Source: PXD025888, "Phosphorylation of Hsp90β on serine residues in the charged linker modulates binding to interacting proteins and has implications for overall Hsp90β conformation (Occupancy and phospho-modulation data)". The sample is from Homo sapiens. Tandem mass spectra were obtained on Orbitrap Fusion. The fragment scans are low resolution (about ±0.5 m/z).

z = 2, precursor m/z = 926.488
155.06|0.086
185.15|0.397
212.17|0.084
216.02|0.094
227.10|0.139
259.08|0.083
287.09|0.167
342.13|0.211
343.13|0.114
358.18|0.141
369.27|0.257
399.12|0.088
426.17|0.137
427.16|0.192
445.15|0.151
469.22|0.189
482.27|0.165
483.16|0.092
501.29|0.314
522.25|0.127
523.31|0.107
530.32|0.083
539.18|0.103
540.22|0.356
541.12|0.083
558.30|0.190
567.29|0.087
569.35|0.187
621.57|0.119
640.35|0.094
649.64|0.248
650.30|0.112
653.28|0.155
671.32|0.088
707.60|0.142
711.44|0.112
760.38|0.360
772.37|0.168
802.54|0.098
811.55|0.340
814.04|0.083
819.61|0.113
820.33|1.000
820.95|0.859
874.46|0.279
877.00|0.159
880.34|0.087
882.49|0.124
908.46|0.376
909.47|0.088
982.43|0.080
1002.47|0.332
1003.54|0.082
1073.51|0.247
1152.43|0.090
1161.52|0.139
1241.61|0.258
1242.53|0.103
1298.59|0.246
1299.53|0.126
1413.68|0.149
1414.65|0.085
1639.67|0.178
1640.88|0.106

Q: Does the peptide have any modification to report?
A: Yes, as follows: a heavy SILAC label on K16 and a heavy SILAC label on R17.

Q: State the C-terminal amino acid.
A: Arginine, written R.

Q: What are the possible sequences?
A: VIPEDGPAAQNPENVK(+8.01)R(+10.01)
Confidence: 99%

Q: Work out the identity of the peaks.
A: {"y15(2+)": 820.33, "a2 or y1": 185.15, "y6": 760.38, "y15-18(2+)": 811.55, "y8": 1002.47, "y7": 874.46, "y11": 1241.61, "y9": 1073.51, "y12": 1298.59, "y15": 1639.67, "y16(2+)": 877.00, "y13": 1413.68, "y13(2+)": 707.60, "a12": 1161.52, "y12+i": 1299.53, "y11(2+)": 621.57, "y11+i": 1242.53, "y13+i": 1414.65, "y8+i": 1003.54}

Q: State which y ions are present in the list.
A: y6, y7, y8, y9, y11, y12, y13, y15 and y16.

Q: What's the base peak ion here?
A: m/z 820.33, ion y15(2+), the last 15 residues (PEDGPAAQNPENVKR), charge 2+.